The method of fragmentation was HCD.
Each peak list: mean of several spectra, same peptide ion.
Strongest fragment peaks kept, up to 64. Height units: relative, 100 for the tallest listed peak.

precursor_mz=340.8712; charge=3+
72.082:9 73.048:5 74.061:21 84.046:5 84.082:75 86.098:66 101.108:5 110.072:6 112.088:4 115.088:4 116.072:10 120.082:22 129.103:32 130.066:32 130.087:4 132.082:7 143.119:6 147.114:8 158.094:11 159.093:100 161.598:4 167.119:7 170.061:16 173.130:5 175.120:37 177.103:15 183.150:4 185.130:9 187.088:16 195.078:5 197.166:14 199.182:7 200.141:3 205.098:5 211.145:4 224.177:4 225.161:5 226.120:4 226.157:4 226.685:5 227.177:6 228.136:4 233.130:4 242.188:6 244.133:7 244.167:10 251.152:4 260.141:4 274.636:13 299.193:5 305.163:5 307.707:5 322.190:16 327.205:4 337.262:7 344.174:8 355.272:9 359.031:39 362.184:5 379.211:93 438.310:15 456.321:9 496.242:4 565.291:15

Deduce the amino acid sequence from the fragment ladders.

The 3+ precursor ion, m/z 340.8712, has neutral mass 1019.592 Da.

Here is the y series, read from the C-terminus and starting from water plus a proton (19.018):
y1 175.120: +156.102 = R
y2 322.190: +147.070 = F
y3 379.211: +57.021 = G
y4 565.291: +186.080 = W
Whole peptide (MH+) minus the last y ion: 455.31 = a stretch that the mass alone does not identify

Stepping through the b ions from the N-terminus, beginning from a proton (1.007):
b2 242.188: +241.181 = possibly K + L/I
b3 355.272: +113.084 = L/I
b4 456.321: +101.049 = T

Result: <241.181>LTWGFR, incomplete where a mass is shown. Any L could be I.

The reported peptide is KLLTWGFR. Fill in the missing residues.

- KL: calculated 241.179, observed 241.181
The peptide's calculated mass is 1019.592 Da.

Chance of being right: 0.99
Fragment ions: 159.093 imm(W), 379.211 y3, 84.082 imm(K-NH3), 86.098 imm(L/I), 175.120 y1, 120.082 imm(F), 74.061 imm(T), 322.190 y2, 177.103 GF-CO internal, 438.310 b4-H2O, 565.291 y4, 274.636 y4-NH3 2+, 158.094 y1-NH3, 456.321 b4, 355.272 b3, 337.262 b3-H2O, 199.182 LL-CO internal, 227.177 LL internal, 242.188 b2, 225.161 b2-NH3, 205.098 GF internal, 101.108 a1, 362.184 y3-NH3, 305.163 y2-NH3, 224.177 b2-H2O, 161.598 y2 2+, 112.088 imm(R-NH3)